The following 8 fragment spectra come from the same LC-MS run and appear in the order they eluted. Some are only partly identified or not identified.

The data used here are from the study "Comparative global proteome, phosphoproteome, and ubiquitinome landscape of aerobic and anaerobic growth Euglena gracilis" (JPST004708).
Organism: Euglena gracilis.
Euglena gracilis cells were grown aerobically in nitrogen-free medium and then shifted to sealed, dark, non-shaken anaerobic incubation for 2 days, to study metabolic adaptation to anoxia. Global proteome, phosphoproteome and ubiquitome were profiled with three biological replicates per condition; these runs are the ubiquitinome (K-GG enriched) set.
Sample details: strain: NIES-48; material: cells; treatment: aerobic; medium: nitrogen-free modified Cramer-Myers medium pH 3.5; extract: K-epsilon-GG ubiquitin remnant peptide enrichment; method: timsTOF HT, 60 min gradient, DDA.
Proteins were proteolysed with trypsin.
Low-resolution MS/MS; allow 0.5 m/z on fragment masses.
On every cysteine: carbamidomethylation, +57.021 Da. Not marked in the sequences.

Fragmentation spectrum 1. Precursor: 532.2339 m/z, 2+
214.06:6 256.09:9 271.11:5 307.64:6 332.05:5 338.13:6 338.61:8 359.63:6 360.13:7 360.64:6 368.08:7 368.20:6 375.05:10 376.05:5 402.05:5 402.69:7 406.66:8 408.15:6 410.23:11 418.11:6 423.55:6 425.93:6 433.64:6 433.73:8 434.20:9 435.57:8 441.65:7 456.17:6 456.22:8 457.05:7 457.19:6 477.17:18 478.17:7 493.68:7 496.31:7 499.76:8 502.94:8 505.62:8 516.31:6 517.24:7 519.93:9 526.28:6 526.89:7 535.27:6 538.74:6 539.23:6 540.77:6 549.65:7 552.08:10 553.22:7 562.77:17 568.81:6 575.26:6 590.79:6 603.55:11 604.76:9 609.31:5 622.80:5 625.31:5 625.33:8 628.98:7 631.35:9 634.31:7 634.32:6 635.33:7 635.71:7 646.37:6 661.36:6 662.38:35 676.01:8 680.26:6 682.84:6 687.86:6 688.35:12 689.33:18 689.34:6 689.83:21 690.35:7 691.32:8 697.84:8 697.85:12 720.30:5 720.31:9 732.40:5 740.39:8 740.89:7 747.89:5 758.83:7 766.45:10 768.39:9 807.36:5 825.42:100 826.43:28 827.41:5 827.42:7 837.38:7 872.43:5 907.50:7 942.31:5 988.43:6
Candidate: unassigned

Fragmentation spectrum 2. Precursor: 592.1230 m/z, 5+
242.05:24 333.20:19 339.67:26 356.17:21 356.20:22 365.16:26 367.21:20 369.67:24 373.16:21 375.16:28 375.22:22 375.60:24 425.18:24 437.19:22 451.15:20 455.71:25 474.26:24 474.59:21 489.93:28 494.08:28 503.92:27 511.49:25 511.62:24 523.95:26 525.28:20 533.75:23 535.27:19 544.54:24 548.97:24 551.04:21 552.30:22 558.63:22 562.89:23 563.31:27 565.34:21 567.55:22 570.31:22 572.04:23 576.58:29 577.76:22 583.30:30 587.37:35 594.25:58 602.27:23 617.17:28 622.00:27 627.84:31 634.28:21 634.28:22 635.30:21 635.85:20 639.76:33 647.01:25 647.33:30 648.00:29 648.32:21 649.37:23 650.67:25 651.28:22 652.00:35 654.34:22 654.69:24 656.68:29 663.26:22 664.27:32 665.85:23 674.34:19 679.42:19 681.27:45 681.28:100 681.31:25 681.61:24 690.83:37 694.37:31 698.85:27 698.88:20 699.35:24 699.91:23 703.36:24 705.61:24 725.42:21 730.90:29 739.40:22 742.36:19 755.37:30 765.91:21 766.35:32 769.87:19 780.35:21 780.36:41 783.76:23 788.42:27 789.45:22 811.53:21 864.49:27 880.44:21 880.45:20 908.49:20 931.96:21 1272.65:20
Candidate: not identified

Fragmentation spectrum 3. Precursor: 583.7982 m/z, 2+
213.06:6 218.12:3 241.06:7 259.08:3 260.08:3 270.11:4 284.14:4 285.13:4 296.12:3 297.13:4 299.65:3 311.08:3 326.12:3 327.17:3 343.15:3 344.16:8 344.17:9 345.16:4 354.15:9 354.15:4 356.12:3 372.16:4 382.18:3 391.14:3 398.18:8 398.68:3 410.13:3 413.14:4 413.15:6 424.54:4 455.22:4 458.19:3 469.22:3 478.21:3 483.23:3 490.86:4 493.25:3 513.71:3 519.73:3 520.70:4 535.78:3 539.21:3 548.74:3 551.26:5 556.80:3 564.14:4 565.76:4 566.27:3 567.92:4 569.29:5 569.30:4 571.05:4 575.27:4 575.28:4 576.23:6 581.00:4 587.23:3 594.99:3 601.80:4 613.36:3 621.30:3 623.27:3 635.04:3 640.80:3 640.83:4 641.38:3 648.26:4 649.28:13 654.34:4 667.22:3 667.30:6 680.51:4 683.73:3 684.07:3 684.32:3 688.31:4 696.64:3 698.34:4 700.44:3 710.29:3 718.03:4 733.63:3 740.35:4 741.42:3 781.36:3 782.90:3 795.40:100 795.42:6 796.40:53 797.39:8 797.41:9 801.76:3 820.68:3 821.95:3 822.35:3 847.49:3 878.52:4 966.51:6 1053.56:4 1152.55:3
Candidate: not identified

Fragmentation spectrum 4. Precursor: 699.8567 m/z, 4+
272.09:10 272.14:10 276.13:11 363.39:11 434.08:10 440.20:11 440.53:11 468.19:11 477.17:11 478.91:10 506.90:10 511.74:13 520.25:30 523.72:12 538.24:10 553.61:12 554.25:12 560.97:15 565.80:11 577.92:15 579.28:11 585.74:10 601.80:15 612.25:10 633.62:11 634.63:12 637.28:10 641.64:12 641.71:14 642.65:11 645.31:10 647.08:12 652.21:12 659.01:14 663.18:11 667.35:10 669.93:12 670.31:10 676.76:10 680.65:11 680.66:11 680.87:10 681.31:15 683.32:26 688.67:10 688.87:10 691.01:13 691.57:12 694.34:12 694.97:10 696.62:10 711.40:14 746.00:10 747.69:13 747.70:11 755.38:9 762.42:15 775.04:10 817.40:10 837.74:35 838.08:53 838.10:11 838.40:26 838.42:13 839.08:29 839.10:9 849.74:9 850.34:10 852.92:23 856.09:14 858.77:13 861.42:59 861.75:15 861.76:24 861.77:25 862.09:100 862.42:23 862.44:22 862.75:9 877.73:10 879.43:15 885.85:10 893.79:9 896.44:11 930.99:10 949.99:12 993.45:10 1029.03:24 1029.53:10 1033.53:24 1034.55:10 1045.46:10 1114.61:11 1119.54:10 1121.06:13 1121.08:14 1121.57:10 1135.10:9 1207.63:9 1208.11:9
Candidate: VPGGAGGGSARVSTIFSSSSCK(+114.04)LSGLSR
P(correct): 0.50
Other candidates: none of these - 0.50
Labelled peaks: b19^2 838.08, b14^2 577.92, b10 711.40, b15^2 634.63, y9 1121.57, y23^2 1208.11

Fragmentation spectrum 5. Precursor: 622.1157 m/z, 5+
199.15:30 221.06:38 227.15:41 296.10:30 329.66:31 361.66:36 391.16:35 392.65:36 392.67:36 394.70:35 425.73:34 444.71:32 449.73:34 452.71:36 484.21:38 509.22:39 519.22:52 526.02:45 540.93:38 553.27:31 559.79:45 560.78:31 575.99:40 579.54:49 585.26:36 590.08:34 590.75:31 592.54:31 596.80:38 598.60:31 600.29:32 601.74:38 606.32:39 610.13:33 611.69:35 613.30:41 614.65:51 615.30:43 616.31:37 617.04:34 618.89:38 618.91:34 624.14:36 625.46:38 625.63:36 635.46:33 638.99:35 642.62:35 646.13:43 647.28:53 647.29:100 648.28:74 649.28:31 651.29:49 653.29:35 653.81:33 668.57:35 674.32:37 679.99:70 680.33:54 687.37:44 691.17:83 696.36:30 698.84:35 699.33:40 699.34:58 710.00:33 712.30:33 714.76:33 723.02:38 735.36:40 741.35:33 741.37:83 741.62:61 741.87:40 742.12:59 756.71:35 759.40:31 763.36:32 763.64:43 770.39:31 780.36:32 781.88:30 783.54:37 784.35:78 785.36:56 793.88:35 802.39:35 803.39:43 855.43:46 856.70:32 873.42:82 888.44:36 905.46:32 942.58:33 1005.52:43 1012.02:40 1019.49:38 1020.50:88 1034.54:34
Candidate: no reliable match

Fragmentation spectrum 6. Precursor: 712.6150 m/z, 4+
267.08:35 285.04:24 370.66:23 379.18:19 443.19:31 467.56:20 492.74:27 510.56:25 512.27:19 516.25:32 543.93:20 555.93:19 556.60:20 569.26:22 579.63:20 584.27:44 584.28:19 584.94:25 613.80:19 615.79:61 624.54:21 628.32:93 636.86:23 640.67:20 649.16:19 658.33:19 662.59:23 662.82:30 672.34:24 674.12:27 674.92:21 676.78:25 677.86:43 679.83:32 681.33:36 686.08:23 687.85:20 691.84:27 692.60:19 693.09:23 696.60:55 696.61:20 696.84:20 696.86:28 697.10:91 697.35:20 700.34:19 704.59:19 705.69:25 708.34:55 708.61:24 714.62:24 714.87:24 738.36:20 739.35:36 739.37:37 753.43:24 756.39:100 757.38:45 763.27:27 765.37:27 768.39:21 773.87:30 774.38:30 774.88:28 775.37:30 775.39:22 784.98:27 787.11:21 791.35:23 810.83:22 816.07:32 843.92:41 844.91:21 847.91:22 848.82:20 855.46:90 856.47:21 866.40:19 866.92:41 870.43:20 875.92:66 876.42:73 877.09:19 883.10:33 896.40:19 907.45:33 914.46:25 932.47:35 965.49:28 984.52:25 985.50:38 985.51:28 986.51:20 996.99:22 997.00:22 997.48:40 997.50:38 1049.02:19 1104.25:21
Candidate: EAEIKNGRLAM(+15.99)IGM(+15.99)FGLEVQSHVTGK
P(correct): 0.99
Order not shown by the fragments: E1-I4, K5-I12, F15-G16, S21-K26
Labelled peaks: y7 756.39, y6 628.32, y8 855.46, b16^2 876.42, precursor-18^4 708.34, y7 isotope 757.38, b18^2 997.48, b17^2 932.47, b4 443.19, b14^2 773.87, y9 984.52, y14^2 753.43, y8 isotope 856.47, b13^2 700.34

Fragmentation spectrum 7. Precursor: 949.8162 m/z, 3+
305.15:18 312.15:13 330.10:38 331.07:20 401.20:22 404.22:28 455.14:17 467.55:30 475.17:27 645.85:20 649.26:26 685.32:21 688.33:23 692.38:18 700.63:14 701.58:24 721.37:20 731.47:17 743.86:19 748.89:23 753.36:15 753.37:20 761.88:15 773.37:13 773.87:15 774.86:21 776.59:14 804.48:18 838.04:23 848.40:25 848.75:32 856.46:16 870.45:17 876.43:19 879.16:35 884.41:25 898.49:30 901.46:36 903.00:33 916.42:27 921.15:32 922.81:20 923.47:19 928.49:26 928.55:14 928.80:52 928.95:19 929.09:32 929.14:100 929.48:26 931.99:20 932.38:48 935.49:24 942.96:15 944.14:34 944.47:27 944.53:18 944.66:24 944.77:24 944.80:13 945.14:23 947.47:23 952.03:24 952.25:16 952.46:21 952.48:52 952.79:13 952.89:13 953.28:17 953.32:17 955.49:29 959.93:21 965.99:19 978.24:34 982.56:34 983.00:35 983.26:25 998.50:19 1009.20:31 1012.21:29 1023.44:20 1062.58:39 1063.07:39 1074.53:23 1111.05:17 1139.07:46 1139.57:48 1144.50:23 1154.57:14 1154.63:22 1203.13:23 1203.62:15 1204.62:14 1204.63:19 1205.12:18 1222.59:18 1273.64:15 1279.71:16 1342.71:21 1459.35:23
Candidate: EAEIKNGRLAM(+15.99)IGM(+15.99)FGLEVQSHVTGK
P(correct): 0.99
Order not shown by the fragments: E1-E3, G7-R8, L9-I12, G16-L17, E18-H22, T24-G25
Labelled peaks: b17^2 932.38, y21^2 1139.57, b3 330.10, b25^3 901.46, precursor-18^3 944.14, b23^3 848.75, b8 898.49, y4 404.22, y22^2 1203.13, y11 1154.63, b12 1342.71, b6 685.32, y14^2 753.37, y3 305.15, b22^2 1222.59, b14^2 773.87, b13^2 700.63, b3-18 312.15

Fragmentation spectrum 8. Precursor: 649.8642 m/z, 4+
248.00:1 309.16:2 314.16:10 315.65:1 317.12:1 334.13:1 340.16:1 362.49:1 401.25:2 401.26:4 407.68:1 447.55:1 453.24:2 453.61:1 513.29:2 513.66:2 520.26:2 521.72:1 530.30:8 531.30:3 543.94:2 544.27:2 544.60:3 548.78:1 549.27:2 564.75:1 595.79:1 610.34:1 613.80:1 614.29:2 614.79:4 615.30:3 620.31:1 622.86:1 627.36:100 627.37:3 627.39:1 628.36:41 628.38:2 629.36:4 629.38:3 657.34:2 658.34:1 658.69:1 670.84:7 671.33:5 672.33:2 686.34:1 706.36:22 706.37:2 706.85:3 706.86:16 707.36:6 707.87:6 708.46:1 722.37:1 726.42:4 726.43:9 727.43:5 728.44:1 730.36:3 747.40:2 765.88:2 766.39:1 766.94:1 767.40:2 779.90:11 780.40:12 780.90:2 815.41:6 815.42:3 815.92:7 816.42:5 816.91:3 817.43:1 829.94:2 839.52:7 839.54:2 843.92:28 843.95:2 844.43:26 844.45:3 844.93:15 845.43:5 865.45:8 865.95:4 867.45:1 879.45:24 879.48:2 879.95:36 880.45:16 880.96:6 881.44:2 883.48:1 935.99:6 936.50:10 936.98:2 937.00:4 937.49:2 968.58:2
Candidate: VSEVFHGRLAMLAFAGALVPELLR
P(correct): 0.90
Order not shown by the fragments: V1-L12, L22-R24
Labelled peaks: y5 627.36, b17^2 879.95, b16^2 843.92, b13^2 706.36, b14^2 780.40, b18^2 936.50, y5^2 314.16, y6 726.43, y4 530.30, y7 839.52, b12^2 670.84, b15^2 815.41, y6 isotope 727.43, y3 401.26, y4 isotope 531.30